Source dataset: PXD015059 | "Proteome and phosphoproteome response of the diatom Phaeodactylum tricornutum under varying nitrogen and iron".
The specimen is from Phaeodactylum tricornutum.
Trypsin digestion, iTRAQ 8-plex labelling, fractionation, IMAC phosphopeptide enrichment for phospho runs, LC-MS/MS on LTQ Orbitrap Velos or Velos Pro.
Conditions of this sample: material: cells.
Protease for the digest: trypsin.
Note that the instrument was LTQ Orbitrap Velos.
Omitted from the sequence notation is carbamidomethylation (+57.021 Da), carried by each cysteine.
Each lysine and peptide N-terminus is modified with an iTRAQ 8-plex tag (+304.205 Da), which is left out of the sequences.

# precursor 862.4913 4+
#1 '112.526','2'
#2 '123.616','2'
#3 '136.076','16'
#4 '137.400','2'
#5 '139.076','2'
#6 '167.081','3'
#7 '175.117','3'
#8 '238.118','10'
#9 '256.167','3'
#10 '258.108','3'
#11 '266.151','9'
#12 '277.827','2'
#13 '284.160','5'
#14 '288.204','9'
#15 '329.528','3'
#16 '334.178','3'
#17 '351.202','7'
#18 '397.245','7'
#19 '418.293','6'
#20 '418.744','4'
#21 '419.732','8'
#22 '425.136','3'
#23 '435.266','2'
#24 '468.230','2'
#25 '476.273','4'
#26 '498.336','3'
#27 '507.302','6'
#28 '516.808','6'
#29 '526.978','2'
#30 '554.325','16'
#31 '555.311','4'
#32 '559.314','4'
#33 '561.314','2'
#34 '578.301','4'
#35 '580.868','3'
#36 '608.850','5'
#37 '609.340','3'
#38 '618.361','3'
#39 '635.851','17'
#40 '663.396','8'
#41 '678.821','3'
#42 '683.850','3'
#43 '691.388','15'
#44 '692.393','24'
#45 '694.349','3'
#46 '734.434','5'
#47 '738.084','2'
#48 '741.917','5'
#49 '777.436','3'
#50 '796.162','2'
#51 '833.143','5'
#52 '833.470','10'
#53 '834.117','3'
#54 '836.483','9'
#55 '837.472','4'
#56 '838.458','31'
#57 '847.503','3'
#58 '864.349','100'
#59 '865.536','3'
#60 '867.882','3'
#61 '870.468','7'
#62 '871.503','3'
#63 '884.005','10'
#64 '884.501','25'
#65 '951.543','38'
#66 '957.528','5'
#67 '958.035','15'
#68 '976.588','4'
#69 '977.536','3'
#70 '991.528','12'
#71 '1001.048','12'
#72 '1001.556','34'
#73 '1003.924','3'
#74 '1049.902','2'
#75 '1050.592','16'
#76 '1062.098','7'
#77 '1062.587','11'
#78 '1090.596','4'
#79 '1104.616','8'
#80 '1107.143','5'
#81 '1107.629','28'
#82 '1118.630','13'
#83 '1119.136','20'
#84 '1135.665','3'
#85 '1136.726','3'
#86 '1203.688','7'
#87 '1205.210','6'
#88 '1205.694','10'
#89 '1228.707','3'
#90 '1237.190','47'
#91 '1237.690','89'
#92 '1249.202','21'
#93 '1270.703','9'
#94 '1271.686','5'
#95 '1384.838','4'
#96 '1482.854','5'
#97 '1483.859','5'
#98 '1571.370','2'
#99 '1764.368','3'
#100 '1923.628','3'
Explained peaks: nothing assigned
Proposed sequence: not identified
Measured neutral mass: 3445.936 Da